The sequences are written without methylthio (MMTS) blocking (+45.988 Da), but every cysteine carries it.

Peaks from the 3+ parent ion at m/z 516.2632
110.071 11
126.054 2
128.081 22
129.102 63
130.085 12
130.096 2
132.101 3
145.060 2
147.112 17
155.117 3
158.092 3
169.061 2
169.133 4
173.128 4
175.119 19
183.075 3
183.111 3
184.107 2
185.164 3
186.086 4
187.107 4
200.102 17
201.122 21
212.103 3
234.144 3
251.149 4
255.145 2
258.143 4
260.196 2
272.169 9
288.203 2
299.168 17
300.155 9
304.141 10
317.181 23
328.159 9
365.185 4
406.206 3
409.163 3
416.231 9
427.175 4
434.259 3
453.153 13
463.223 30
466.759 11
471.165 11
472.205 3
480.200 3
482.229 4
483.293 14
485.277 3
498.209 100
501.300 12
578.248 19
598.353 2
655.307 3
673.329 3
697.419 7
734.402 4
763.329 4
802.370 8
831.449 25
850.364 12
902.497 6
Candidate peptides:
- KATVTPVSGQDGGSSR (high)
Chemical formula: C62H107N21O25 | Precursor mass error: -4.5 ppm | Intensity explained: 20% | Cleavages seen: 8 of 15 | From protein: Pre-rRNA-processing protein PNO1 (PNO1, Q99216) | Location: 9-24 | Taxon: Saccharomyces cerevisiae | Measured neutral mass: 1545.768 Da
Labelled peaks:
158.092 → y1-NH3+
175.119 → y1+
183.111 → b2-NH3+
406.206 → y4+
463.223 → y5+
483.293 → b5-H2O+
485.277 → b10++
501.300 → b5+
578.248 → y6+
598.353 → b6+
697.419 → b7+
763.329 → y8+
850.364 → y9+

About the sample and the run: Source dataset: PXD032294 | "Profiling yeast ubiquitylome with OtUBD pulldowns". The material is from Saccharomyces cerevisiae. Recorded for this sample: material: whole cell lysate, affinity pulldown eluate; medium: YPD; time: mid-exponential phase. Enzyme: trypsin. The peptides were measured on Q Exactive.